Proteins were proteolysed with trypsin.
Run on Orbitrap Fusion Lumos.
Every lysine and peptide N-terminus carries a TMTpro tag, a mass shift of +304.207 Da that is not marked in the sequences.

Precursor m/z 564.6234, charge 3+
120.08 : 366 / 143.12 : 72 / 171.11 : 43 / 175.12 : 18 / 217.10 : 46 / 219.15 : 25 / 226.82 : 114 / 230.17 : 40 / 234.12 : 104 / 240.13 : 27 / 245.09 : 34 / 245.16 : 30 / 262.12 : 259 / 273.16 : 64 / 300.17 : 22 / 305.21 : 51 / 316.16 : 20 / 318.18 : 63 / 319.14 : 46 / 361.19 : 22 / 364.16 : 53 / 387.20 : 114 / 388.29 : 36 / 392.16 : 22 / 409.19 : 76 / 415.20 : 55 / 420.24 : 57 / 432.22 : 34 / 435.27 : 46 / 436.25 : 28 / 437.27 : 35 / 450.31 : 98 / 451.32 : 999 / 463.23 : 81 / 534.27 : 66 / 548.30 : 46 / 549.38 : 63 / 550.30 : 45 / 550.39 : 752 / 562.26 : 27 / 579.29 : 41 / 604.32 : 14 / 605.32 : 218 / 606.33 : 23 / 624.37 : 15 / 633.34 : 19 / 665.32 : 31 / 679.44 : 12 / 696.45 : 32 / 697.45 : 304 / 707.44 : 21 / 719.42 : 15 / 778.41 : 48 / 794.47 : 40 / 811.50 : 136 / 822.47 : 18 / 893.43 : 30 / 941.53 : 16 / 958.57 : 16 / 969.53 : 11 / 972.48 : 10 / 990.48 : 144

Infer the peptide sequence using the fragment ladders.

Precursor (3+) at m/z 564.6234: neutral mass 1690.848 Da.

With water plus a proton (19.018) as the starting point, the y ladder from the C-terminus reads:
y1 175.12: +156.10 = R
y3 435.27: +260.15 = possibly F + L/I (order not shown)
y4 550.30: +115.03 = D
y5 665.32: +115.02 = D
y6 778.41: +113.09 = L/I
y7 893.43: +115.02 = D
y8 990.48: +97.05 = P
The last y ion falls 701.38 short of MH+, which corresponds to a gap, left open

Start at 1.007 (a proton) and follow the b series from the N-terminus:
b1 420.24: +419.23 = D with the terminal +304.21
b2 548.30: +128.06 = Q
b3 605.32: +57.02 = G

Joining the ladders at b 605.32 and y 990.48: 97.06 = P

That gives DQGPPDLDD[260.15 Da]R; these steps do not settle the rest. Each L may be isoleucine.

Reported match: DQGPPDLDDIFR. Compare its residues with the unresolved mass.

260.15 = IF (calculated 260.152)
The peptide's calculated mass is 1690.849 Da.

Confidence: very high
Annotated peaks:
immonium F	120.08
y1+	175.12
intact tag	305.21
b1+	420.24
y3+	435.27
b2+	548.30
y4+	550.30
b3+	605.32
y5+	665.32
y6+	778.41
y7+	893.43
y8-H2O+	972.48
y8+	990.48